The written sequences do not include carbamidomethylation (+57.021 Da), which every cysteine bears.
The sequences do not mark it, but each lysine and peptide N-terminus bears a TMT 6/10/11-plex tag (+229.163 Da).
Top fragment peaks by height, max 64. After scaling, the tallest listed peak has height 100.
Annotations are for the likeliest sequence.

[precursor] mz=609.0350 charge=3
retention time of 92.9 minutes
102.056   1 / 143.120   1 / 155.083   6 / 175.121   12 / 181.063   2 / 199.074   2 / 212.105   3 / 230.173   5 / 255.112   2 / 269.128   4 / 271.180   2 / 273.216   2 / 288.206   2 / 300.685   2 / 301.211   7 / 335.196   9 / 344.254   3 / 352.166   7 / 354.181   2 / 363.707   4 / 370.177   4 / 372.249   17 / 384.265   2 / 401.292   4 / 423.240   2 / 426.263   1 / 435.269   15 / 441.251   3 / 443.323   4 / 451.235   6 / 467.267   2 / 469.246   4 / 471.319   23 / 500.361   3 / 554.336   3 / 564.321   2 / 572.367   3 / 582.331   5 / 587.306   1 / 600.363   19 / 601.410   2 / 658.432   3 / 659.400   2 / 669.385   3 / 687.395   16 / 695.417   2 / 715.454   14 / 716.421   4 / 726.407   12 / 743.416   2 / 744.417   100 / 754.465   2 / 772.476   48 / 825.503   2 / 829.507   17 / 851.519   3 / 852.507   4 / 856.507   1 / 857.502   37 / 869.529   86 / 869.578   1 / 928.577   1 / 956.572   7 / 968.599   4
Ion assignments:
175.12	y1 +R
288.21	y2 +I
401.29	y3 +L
500.36	y4 +V
601.41	y5 +T
658.43	y6 +G
715.45	y7 +G
772.48	y8 +G
869.53	y9 +P
435.27	y9(2+)
968.60	y10 +V
301.21	b1 +A
372.25	b2 +A
471.32	b3 +V
600.36	b4 +E
687.40	b5 +S
744.42	b6 +G
857.50	b7 +I
956.57	b8 +V
271.18	y2-17
384.27	y3-17
754.47	y8-18
851.52	y9-18
852.51	y9-17
426.26	y9-18(2+)
669.39	b5-18
726.41	b6-18
273.22	a1
344.25	a2
443.32	a3
572.37	a4
659.40	a5
716.42	a6
829.51	a7
928.58	a8
155.08	internal PG
212.11	internal PGG
269.13	internal PGGG
370.18	internal PGGGT
469.25	internal PGGGTV
102.06	imm E
230.17	cleaved tag
Candidate: AAVESGIVPGGGTVLIR (99%)
Modifications: only the fixed ones | Molecular formula: C78[13C]4H142N21[15N]O24 | Theoretical neutral mass: 1824.0672 Da | Mass error: +8.7 ppm | Intensity explained: 89% | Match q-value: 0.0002 | Organism: Desulfitobacterium hafniense

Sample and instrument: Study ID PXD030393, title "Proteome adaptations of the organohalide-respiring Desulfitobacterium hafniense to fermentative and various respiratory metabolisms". The origin of the sample is Desulfitobacterium hafniense DCB-2. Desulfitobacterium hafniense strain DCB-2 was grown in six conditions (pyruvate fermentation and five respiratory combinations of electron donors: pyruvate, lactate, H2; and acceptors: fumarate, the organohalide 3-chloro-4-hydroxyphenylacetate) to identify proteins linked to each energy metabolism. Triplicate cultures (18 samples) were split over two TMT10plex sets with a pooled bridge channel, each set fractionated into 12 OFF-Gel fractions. Sample conditions: strain: DCB-2; material: cells; extract: OFF-Gel peptide fraction; fraction: 07. Digest: trypsin. Precursors were fragmented using HCD; instrument: Orbitrap Fusion Lumos.